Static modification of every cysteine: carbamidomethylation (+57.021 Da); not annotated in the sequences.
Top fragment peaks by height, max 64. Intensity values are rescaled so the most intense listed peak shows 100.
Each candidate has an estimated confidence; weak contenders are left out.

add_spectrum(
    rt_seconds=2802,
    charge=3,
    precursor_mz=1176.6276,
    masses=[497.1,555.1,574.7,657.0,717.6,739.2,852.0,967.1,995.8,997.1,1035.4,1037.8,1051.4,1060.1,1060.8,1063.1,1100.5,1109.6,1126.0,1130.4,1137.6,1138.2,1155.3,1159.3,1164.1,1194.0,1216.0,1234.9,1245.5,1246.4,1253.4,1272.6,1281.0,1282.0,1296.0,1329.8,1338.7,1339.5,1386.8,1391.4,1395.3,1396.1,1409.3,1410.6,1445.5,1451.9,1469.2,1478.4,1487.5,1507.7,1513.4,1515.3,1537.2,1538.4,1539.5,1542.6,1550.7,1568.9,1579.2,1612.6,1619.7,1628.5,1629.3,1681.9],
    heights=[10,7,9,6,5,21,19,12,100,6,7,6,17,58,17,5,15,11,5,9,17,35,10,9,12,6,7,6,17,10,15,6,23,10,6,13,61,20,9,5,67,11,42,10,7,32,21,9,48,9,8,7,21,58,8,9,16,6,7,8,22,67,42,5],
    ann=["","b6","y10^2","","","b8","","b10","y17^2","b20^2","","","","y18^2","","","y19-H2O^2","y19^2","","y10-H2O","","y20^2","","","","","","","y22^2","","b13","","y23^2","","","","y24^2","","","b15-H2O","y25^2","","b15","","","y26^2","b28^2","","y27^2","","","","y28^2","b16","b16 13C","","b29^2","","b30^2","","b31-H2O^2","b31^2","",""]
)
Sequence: VLDGAVALLDAQSGVEPQTETVWRQATTYGVPR [90%]
Calculated mass: 3526.8056 Da
Bonds covered: 17 of 32
Protein: Elongation factor G (fusA, A0A2T5IP98)
Taxon: Trichococcus patagoniensis
Residues whose order the peaks leave open: V1-A5, Q12-S13, P17-E20, T21-W23, R24-T28, P32-R33

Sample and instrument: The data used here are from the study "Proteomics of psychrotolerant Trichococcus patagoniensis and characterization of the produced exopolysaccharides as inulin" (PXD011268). The sample derives from Trichococcus patagoniensis. For digestion, trypsin was used. Fragmentation by CID; spectra measured on LTQ Orbitrap. Expect fragment mass errors of up to 0.5 m/z.